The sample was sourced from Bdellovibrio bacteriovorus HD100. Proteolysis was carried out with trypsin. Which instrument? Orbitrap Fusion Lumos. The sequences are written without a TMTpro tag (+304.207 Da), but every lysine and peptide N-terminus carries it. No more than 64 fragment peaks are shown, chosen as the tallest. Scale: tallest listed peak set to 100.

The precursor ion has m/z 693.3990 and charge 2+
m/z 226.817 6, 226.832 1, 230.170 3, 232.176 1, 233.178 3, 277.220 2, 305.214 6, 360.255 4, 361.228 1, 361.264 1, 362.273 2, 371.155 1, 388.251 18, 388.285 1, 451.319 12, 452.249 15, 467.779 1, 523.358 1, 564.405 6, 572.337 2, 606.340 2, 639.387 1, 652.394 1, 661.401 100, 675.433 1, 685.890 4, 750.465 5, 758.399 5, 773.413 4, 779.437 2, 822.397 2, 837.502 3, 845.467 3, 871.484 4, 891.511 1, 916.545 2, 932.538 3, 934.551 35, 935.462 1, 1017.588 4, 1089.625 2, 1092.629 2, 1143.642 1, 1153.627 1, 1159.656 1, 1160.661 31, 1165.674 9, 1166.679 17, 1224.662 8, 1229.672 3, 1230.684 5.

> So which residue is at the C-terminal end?
It is lysine (K).

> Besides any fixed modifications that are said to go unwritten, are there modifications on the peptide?
Yes. Modification(s): oxidation on M1.

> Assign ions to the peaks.
661.401 parent-CH4SO^2 | 934.551 y6 | 452.249 b1 | 451.319 y1 | 564.405 y2 | 305.214 tag ion | 750.465 y4 | 758.399 b5-CH4SO | 871.484 b6-CH4SO | 837.502 y5 | 572.337 b3-CH4SO | 916.545 y6-H2O | 822.397 b5 | 675.433 y3-H2O | 371.155 internal PSGE | 467.779 y6^2

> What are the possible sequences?
M(+15.99)PSGELK (confident)